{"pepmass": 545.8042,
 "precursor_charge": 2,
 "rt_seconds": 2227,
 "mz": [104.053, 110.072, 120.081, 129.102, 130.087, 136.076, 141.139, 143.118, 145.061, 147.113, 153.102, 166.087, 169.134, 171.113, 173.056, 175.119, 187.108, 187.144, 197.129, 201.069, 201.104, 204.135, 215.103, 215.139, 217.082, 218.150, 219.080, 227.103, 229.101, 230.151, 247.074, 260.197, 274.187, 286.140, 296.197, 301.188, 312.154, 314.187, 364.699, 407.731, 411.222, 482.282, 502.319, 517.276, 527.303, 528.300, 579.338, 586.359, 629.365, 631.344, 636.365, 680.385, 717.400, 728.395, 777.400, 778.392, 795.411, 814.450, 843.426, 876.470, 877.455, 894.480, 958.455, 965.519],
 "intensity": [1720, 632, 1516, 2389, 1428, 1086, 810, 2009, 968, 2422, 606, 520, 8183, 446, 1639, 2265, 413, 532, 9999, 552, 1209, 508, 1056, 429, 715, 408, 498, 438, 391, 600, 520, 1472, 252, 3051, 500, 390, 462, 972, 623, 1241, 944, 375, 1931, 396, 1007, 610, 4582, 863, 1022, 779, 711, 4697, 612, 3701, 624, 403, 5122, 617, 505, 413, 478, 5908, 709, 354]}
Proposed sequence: [Delta:H(2)C(2)]-VAVDTPAHVR (medium, 80%)
Measured neutral mass: 1089.594 Da
Ion assignments:
y1 +R: 175.119
y2 +V: 274.187
y4 +AH: 482.282
y5 +P: 579.338
y6 +T: 680.385
y7 +D: 795.411
y8 +V: 894.480
y9 +A: 965.519
b2 +[Delta:H(2)C(2)]-VA: 197.129
b3 +V: 296.197
b4 +D: 411.222
y7-H2O: 777.400
y7-NH3: 778.392
y8-H2O: 876.470
y8-NH3: 877.455
a2: 169.134
internal-AV-CO: 143.118
internal-AV: 171.113
internal-VD-CO: 187.108
internal-VD: 215.103
internal-DT: 217.082
internal-AVD: 286.140
imm H: 110.072

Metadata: Taxon: Clostridioides difficile 630. The sample: strain: 630; material: spores; extract: total spore proteins, urea 8 M. Digest: trypsin. Mass spectrometer: Q Exactive HF. Fragmentation method: HCD.